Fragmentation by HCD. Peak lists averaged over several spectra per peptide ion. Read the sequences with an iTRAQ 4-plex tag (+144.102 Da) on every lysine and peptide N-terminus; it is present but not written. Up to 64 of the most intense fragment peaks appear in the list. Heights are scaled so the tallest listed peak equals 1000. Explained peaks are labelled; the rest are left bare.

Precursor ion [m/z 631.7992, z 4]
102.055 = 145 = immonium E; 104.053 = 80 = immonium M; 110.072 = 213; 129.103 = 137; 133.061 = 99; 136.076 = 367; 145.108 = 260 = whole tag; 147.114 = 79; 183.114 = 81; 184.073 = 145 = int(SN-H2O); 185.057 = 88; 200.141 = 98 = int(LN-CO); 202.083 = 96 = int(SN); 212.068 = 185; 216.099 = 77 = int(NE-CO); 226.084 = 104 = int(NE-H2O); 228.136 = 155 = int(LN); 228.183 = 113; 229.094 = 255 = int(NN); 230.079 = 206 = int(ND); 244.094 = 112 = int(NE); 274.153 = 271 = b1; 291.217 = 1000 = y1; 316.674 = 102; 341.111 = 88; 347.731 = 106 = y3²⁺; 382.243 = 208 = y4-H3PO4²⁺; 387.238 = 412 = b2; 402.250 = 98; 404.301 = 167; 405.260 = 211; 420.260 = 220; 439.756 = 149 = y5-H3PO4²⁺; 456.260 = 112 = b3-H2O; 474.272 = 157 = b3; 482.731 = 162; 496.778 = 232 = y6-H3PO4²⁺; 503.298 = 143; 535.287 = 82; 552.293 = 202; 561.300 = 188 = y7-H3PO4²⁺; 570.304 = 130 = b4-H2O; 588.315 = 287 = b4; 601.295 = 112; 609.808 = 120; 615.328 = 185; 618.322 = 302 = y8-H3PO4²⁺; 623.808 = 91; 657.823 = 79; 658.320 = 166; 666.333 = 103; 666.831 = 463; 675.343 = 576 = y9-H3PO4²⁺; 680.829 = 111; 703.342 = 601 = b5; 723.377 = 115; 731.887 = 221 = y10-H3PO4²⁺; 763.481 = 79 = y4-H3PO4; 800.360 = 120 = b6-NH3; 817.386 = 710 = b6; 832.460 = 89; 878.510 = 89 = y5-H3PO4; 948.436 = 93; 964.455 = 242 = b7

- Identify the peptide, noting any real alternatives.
  EISNDNFLNNENDS[+79.9663]MKK
Match confidence: almost certain, 99%

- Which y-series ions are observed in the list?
  y1 and y3.

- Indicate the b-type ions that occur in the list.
  b1, b2, b3, b4, b5, b6 and b7.